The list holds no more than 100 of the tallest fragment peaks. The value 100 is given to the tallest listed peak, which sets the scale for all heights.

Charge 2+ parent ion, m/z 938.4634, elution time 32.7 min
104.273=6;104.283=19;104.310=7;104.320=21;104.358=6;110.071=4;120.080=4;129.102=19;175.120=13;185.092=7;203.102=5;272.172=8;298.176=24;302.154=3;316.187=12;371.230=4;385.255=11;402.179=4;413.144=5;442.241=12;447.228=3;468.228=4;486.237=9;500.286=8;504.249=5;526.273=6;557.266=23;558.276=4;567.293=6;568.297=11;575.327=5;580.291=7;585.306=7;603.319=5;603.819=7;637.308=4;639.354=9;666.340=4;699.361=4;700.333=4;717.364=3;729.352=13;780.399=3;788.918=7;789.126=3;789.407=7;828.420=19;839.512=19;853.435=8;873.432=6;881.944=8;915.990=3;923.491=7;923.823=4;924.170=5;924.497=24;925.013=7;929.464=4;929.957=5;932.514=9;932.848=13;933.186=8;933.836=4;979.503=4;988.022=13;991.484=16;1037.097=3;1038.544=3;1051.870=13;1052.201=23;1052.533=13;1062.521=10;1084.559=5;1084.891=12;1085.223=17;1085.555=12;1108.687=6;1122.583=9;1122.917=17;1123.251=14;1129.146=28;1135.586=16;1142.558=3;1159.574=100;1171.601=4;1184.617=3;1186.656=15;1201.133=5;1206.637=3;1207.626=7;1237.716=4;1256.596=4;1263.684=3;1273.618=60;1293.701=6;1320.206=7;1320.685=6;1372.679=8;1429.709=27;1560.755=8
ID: TTLMGVNPAYVNDDLPR 90%
Modifications: none
Calculated monoisotopic mass: 1874.9196 Da
Precursor error: -3.9 ppm
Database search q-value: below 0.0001
Observed mass: 1874.912 Da
Peak identities: {"175.120": "y1", "272.172": "y2", "385.255": "y3", "500.286": "y4", "729.352": "y6", "828.420": "y7", "991.484": "y8", "1062.521": "y9", "1159.574": "y10", "580.291": "y10++", "1273.618": "y11", "637.308": "y11++", "1372.679": "y12", "1429.709": "y13", "1560.755": "y14", "203.102": "b2", "316.187": "b3", "447.228": "b4", "504.249": "b5", "603.319": "b6", "717.364": "b7", "1142.558": "y10-NH3", "1256.596": "y11-NH3", "185.092": "b2-H2O", "298.176": "b3-H2O", "486.237": "b5-H2O", "585.306": "b6-H2O", "700.333": "b7-NH3", "929.464": "p-H2O++", "929.957": "p-NH3++", "302.154": "int(LMG)", "402.179": "int(MGVN)"}

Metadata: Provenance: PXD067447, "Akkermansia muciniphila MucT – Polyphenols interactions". Biological source: Akkermansia muciniphila ATCC BAA-835. The sample was digested using trypsin. Tandem mass spectra were obtained on Orbitrap Exploris 480 by means of HCD fragmentation.